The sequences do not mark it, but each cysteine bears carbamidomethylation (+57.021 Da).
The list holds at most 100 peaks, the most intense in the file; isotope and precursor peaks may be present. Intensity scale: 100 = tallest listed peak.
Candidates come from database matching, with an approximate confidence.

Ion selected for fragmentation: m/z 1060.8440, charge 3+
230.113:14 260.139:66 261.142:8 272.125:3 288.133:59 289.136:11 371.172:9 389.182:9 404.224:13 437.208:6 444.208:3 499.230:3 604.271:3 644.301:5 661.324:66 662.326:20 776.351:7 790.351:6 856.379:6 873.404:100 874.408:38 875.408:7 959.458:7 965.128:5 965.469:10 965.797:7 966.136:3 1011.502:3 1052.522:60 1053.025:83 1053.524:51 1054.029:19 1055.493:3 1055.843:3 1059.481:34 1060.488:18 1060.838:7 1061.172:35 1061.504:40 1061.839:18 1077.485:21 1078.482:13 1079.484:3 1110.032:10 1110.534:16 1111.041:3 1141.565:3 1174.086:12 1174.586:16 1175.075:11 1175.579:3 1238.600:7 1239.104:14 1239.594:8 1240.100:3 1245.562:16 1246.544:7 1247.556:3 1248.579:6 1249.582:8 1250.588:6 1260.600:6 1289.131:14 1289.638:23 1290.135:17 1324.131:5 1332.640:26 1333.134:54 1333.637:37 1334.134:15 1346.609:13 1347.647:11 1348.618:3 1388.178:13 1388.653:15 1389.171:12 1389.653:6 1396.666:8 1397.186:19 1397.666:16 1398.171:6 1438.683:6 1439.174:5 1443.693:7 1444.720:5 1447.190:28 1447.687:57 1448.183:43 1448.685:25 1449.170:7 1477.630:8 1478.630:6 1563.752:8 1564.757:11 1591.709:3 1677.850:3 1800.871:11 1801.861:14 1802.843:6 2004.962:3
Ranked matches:
- TWTQSTEKDFRPLLMTWWPDQETQR (high)
Modified residues: none | Formula: C143H210N38O43S | Monoisotopic mass: 3179.5135 Da | Explained intensity: 77% | Cleavages seen: 16 of 24 | Protein match: Glucosyltransferase-SI (gtfC, P13470) | Protein positions: 283-307 | Organism: Streptococcus mutans | Order not shown by the fragments: T1-W2, F10-R11, P12-L14, Q21-E22, T23-R25
Fragment matches: 230.113: internal TQ, 260.139: a2, 261.142: a2 13C, 288.133: b2, 289.136: b2 13C, 371.172: b3-H2O, 389.182: b3, 404.224: y3, 437.208: y7++, 499.230: b4-H2O, 604.271: b5, 644.301: y5-NH3, 661.324: y5, 662.326: y5 13C, 776.351: y6, 856.379: y7-NH3, 873.404: y7, 874.408: y7 13C, 875.408: y7 13C2, 965.128: y23+++, 965.469: y23+++ 13C, 965.797: y23+++ 13C2, 966.136: y23+++ 13C3, 1052.522: y16++, 1053.025: y16++ 13C, 1053.524: y16++ 13C2, 1054.029: y16++ 13C3, 1060.838: precursor+++, 1077.485: b9, 1078.482: b9 13C, 1079.484: b9 13C2, 1110.032: y17++, 1110.534: y17++ 13C, 1111.041: y17++ 13C2, 1174.086: y18++, 1174.586: y18++ 13C, 1238.600: y19++, 1239.104: y19++ 13C, 1245.562: y9, 1260.600: b20++, 1289.131: y20++, 1289.638: y20++ 13C, 1290.135: y20++ 13C2, 1324.131: y21-NH3++, 1332.640: y21++, 1333.134: y21++ 13C, 1333.637: y21++ 13C2, 1334.134: y21++ 13C3, 1346.609: y10, 1388.178: y22-NH3++, 1396.666: y22++, 1438.683: y23-NH3++, 1439.174: y23-NH3++ 13C, 1447.190: y23++, 1447.687: y23++ 13C, 1448.183: y23++ 13C2, 1448.685: y23++ 13C3, 1477.630: y11, 1478.630: y11 13C, 1800.871: y14, 1801.861: y14 13C

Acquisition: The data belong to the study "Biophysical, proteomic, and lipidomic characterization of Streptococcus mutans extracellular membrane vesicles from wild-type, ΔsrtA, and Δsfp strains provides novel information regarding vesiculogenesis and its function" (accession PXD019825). The sample was sourced from Streptococcus mutans serotype C. Experimental condition: material: cytoplasmic membrane; medium: Terleckyj defined medium; genotype: srtA deletion. Peptides were produced with trypsin as the protease. Mass spectrometer: Q Exactive HF.